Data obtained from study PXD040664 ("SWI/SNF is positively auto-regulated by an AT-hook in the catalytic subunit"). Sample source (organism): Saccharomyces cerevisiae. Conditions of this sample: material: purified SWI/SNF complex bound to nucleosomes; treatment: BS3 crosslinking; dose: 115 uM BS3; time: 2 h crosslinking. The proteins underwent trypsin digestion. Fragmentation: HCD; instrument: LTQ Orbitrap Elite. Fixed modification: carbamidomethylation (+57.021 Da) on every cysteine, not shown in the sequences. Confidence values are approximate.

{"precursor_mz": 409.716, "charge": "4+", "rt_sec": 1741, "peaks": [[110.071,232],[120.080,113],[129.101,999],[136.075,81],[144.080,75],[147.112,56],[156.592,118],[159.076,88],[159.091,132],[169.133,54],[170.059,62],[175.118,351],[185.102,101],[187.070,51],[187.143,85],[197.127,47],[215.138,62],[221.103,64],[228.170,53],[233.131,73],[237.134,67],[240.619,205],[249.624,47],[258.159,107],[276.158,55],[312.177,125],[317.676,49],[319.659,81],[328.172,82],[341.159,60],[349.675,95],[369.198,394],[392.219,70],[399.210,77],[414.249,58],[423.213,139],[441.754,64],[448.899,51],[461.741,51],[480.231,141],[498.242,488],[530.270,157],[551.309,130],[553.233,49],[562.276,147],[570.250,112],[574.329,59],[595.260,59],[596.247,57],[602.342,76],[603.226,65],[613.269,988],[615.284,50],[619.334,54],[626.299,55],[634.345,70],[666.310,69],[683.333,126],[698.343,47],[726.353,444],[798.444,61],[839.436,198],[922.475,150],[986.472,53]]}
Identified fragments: 175.118 [y(1) +R], 312.177 [y(2) +H], 156.592 [y(2)++], 369.198 [y(3) +G], 185.102 [y(3)++], 498.242 [y(4) +E], 249.624 [y(4)++], 613.269 [y(5) +D], 726.353 [y(6) +I], 839.436 [y(7) +I], 986.472 [y(8) +M(ox)], 562.276 [y(9)++ +H], 228.170 [b(2) +VK], 414.249 [b(3) +W], 399.210 [b(6)++ +VHM(ox)], 480.231 [y(4)-H2O], 240.619 [y(4)-H2O++], 595.260 [y(5)-H2O], 596.247 [y(5)-NH3], 922.475 [y(8)-CH4SO], 530.270 [y(9)-CH4SO++], 159.076 [int(EG-CO)], 187.070 [int(EG)], 237.134 [int(VH)], 423.213 [int(WVH)], 551.309 [int(KWVH)], 570.250 [int(WVHM(ox))], 110.071 [H immonium], 159.091 [W immonium]
Match: VKWVHM(ox)IIDEGHR, near certain
Formula: C73H114N22O19S
Explained intensity: 62%
Bond coverage: 11 of 12
Species: Saccharomyces cerevisiae